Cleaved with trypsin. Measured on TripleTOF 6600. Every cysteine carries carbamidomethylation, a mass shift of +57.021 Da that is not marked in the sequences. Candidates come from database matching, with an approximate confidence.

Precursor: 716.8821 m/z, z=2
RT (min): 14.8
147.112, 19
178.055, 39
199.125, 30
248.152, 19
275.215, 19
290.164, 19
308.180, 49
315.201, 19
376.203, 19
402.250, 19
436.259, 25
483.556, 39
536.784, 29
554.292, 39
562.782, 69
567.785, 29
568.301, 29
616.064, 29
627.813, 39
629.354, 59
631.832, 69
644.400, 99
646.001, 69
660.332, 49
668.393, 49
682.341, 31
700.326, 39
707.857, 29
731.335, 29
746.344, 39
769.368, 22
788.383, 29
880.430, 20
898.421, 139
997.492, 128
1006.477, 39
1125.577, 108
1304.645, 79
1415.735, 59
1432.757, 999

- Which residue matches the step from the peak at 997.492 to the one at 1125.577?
  Between the peaks lies a gap of 128.085, matching lysine (K), for which the residue mass is 128.095.

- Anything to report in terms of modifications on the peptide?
  None to report.

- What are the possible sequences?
  1) IGHKVESESYRK, very high, 99%

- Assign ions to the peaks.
  147.112 y1; 290.164 b3-H2O; 376.203 b7^2+; 436.259 b4; 554.292 y9-H2O^2+; 631.832 y10^2+; 660.332 y11^2+; 682.341 y5; 707.857 parent-H2O^2+; 769.368 y6; 880.430 y7-H2O; 898.421 y7; 997.492 y8; 1125.577 y9

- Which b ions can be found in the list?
  b4 and b7.

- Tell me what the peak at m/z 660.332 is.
  The ion observed at m/z 660.332 is y11^2+. It represents the last 11 residues (GHKVESESYRK), charge 2+.